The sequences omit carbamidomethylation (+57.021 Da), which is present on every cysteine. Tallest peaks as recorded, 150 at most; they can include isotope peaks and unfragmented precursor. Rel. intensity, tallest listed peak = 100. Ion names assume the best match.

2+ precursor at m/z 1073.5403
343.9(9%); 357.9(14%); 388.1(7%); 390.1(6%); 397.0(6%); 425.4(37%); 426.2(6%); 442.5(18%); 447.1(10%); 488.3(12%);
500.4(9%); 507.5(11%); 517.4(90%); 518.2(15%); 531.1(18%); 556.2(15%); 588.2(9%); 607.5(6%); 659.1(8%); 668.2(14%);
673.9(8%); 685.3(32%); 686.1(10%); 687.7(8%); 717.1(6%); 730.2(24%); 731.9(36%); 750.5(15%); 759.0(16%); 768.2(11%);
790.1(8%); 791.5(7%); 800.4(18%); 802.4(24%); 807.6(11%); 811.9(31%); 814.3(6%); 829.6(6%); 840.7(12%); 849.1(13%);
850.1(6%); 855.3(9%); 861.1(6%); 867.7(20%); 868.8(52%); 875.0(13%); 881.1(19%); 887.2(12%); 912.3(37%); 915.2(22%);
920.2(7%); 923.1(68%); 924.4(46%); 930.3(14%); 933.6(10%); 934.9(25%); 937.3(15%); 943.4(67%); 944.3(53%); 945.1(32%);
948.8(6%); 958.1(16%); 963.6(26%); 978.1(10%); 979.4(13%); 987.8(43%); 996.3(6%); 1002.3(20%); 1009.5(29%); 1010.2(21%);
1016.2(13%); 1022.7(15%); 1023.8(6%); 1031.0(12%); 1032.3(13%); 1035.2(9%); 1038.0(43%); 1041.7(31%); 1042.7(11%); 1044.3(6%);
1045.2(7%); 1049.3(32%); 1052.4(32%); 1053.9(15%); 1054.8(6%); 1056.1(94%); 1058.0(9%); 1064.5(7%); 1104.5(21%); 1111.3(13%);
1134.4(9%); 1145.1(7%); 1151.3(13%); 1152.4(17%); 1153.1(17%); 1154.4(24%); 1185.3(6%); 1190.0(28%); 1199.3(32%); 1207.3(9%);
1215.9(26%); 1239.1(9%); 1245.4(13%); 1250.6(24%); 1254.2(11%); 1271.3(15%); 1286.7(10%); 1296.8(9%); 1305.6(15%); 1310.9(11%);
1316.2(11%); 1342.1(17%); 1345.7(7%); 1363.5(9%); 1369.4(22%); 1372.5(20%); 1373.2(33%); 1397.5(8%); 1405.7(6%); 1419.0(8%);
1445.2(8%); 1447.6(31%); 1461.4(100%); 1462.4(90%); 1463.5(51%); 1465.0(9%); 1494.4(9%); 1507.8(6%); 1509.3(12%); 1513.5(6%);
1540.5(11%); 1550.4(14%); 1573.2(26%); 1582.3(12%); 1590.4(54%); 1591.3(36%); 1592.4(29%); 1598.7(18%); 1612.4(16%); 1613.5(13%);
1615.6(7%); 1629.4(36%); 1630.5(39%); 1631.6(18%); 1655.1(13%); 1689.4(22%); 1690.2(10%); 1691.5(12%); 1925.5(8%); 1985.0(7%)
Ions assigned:
1151.3  y11
1461.4  y14
1590.4  y15
943.4  y18++
357.9  b3
556.2  b5
685.3  b6
1629.4  b15
1513.5  b14-NH3
1612.4  b15-NH3
686.1  b6 M+1
1462.4  y14 M+1
1591.3  y15 M+1
1613.5  b15-NH3 M+1
1630.5  b15 M+1
Matches:
1) M[Oxidation]LPVVEPNVSDFDAVPSVSK: 0.80
2) something unlisted: 0.20
Measured neutral mass: 2145.066 Da

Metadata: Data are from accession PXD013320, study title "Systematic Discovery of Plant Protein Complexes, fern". The sample was obtained from Ceratopteris richardii. Sample conditions: run type: fraction series; material: frond extract; extract: native extract, size exclusion chromatography. Digested with trypsin. Spectra were acquired on Orbitrap Fusion. The fragment scans are low resolution (about ±0.5 m/z).